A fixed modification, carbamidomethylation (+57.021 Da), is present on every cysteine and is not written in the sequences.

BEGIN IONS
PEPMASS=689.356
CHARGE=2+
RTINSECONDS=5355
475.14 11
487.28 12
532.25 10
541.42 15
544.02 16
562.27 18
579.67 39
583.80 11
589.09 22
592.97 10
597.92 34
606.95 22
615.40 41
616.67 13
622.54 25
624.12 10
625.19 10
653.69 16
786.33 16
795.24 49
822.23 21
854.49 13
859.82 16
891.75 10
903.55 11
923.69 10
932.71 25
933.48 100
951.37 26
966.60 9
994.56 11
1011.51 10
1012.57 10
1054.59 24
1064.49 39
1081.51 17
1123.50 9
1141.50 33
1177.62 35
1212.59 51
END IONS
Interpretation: SIIIEHPTYSAF, near certain
Cleavages seen: 8 of 11; Taxon: Schizosaccharomyces pombe; Specificity: one end was not made by the enzyme
Identified fragments: 1212.59 b11 | 1064.49 y9 | 1177.62 y10 | 1141.50 b10 | 951.37 y8 | 1054.59 b9 | 606.95 b11^2 | 822.23 y7 | 487.28 y4 | 1123.50 b10-H2O

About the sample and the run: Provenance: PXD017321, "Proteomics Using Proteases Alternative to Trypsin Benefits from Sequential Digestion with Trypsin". Sample: Schizosaccharomyces pombe OY26. Acquisition details: instrument LTQ Orbitrap Elite, fragmentation CID. Fragment masses are of low resolution, good to about 0.5 m/z.